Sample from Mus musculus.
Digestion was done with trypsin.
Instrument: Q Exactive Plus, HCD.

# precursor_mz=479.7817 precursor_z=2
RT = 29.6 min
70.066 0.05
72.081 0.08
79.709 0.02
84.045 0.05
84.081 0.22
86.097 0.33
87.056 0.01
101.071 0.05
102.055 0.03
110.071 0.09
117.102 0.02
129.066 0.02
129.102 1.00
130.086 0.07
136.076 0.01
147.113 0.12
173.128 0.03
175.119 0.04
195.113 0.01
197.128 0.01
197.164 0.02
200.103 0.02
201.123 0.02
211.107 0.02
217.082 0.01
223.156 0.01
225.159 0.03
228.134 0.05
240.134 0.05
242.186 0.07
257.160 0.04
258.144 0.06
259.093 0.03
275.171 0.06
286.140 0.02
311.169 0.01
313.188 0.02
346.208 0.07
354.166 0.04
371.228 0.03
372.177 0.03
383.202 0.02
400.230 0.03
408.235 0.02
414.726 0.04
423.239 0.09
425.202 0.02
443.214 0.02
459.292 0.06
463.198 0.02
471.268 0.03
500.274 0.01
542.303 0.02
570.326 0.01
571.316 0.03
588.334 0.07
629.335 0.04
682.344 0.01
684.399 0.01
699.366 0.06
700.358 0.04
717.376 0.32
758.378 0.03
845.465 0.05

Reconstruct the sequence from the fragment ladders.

In neutral form, the 2+ precursor at m/z 479.7817 has a mass of 957.549 Da.

In the y series, reading runs from the C-terminus and begins at water plus a proton (19.018):
y1 147.113: +128.095 = K
y2 275.171: +128.058 = Q
y3 346.208: +71.037 = A
y4 459.292: +113.084 = L/I
y5 588.334: +129.042 = E
y6 717.376: +129.042 = E
y7 845.465: +128.089 = K
What is left from the last y ion to MH+: 113.09 = L/I

b ladder, starting at 1.007 for a proton, read from the N-terminus:
b2 242.186: +241.179 = a gap that could be K + L/I
b3 371.228: +129.042 = E
b4 500.274: +129.046 = E

The matching sequence is LKEELAQK, which has a calculated mass of 957.549 Da. The ladders do not distinguish L from I.

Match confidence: 99%
Labelled peaks: 147.113 y1 | 275.171 y2 | 346.208 y3 | 459.292 y4 | 588.334 y5 | 717.376 y6 | 845.465 y7 | 423.239 y7++ | 242.186 b2 | 371.228 b3 | 500.274 b4 | 129.102 y1-H2O | 130.086 y1-NH3 | 257.160 y2-H2O | 258.144 y2-NH3 | 570.326 y5-H2O | 699.366 y6-H2O | 414.726 y7-NH3++ | 225.159 b2-NH3 | 471.268 parent-NH3++ | 200.103 internal AQ | 259.093 internal EE | 313.188 internal LAQ | 354.166 internal EEL-H2O | 372.177 internal EEL | 443.214 internal EELA | 84.045 immonium E-H2O | 84.081 immonium K-NH3 | 86.097 immonium L/I | 101.071 immonium Q | 102.055 immonium E